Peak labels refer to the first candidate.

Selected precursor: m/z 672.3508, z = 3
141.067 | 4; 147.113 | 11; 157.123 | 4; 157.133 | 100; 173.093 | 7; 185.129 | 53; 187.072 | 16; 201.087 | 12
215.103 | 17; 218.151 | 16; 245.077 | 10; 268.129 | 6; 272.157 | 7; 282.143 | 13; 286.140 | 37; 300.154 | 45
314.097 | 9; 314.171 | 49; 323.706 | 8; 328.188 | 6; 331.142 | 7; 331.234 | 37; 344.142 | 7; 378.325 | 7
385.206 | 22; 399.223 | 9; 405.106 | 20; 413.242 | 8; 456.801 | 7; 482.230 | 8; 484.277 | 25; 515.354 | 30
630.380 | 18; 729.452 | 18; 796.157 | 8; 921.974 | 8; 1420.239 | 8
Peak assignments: 147.11: y1; 218.15: y2; 331.23: y3; 515.35: y5; 630.38: y6; 729.45: y7; 185.13: b2; 314.17: b3; 385.21: b4; 484.28: b5; 157.13: a2; 173.09: int(EA-CO); 187.07: int(GE); 201.09: int(EA); 215.10: int(VD); 245.08: int(DE); 282.14: int(EAV-H2O); 286.14: int(AVD); 300.15: int(EAV); 328.19: int(EVV); 331.14: int(C[Carbamidomethyl]LG); 399.22: int(LGEV); 405.11: int(DEC[Carbamidomethyl]); 413.24: int(IEAV)
Best hit: AIEAVDEC[Carbamidomethyl]LGEVVDAILAK (prob. 99%)
PTMs: carbamidomethylation on C8 | Elemental formula: C87H147N21O31S | Monoisotopic mass: 2014.0293 Da | Precursor error: +0.7 ppm | Matched intensity: 87% | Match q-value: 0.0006 | Precursor neutral mass: 2014.031 Da | Stretches of unproven order: A1-I2, D6-V12, A15-I16

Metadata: Conditions of this sample: organism: Bacillus sp. Digestion protease: trypsin.